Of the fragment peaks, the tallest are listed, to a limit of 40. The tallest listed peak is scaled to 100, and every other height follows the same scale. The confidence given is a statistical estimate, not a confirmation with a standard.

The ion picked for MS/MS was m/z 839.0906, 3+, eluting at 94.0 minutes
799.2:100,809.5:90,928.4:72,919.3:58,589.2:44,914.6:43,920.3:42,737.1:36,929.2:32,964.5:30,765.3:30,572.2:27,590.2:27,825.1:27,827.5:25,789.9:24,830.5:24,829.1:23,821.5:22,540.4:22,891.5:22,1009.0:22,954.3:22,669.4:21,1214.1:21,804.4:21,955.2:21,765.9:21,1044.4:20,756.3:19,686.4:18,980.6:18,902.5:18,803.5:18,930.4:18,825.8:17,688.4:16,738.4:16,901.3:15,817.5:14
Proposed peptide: (tmt)-AGITPSYPQGSSWEHVSNNVR (fairly confident)
Formula: C107[13C]4H168N31[15N]O35
Precursor mass error: +1.8 ppm
Share of listed intensity explained: 41%
Backbone bonds with an ion: 8 of 20
Protein match: Tectonin beta-propeller repeat-containing protein 1 (Tecpr1, Q80VP0)
Taxon: Mus musculus
Residues whose order the peaks leave open: A1-T4, P8-Q9, G10-W13, E14-H15, S17-R21
Assigned peaks:
589.2,y5
954.3,y8
686.4,y12 2+
799.2,y14 2+
572.2,b4
669.4,b5
756.3,b6
919.3,b7
914.6,b15 2+
964.5,b16 2+
789.9,y14-H2O 2+
901.3,b7-H2O
688.4,b12 2+ or y6
920.3,b7 13C

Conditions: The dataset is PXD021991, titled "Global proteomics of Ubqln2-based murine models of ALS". The study covers Homo sapiens and Mus musculus. Urea lysis, reduction/alkylation, methanol-chloroform precipitation, LysC/trypsin digestion, TMT10-plex labelling, basic-pH reversed-phase fractionation (12 fractions), nanoLC C18 with SPS-MS3 on an Orbitrap Fusion. Sample conditions: material: hippocampus; tmt channels: Ubqln2 knockout and wild type littermates mixed; method: TMT10-plex SPS-MS3, Orbitrap Fusion; fraction: 6. The protease here was trypsin. Fragment ions were generated by CID. Fragment m/z values are accurate only to about 0.5.